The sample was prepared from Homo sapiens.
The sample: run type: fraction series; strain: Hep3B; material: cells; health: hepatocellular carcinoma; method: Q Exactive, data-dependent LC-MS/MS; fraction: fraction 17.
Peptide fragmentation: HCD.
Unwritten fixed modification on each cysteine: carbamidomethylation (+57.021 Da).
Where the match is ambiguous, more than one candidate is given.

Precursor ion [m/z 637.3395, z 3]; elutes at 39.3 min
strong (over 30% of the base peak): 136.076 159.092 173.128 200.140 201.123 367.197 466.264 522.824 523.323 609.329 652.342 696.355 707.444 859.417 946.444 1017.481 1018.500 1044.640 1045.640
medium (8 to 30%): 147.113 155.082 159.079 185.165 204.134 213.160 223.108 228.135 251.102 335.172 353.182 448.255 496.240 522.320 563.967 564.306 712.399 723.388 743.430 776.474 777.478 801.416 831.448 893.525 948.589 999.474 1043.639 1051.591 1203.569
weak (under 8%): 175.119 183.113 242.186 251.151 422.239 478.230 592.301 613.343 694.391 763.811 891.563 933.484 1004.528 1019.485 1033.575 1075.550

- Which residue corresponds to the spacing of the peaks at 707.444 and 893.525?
  The gap is 186.081, which matches tryptophan (W), residue mass 186.079.

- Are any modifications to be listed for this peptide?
  No, nothing to report.

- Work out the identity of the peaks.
  147.113 y1+, 204.134 y2+, 367.197 y3+, 496.240 y4+, 609.329 y5+, 696.355 y6+, 859.417 y7+, 946.444 y8+, 1017.481 y9+, 1203.569 y10+, 242.186 b2+, 707.444 b7+, 893.525 b8+, 1051.591 b10+, 478.230 y4-H2O+, 592.301 y5-NH3+, 999.474 y9-H2O+, 1033.575 b10-H2O+, 155.082 internal PG, 173.128 internal SL-CO, 183.113 internal SL-H2O, 201.123 internal SL, 223.108 internal SY-CO, 251.102 internal SY, 353.182 internal PGPT, 466.264 internal PGPTL, 652.342 internal PGPTLW, 136.076 Imm-Y, 159.092 Imm-W

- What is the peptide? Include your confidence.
  KLPGPTLWASYSLEYGK
Conf.: very high, 99%

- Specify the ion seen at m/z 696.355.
  m/z: 696.355 | Ion: y6+ | Description: the last 6 residues (SLEYGK), charge 1+

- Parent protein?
  Adenine phosphoribosyltransferase (APRT, P07741), residues 91 to 107.

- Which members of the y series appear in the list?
  y1, y2, y3, y4, y5, y6, y7, y8, y9 and y10.

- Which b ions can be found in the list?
  b2, b7, b8 and b10.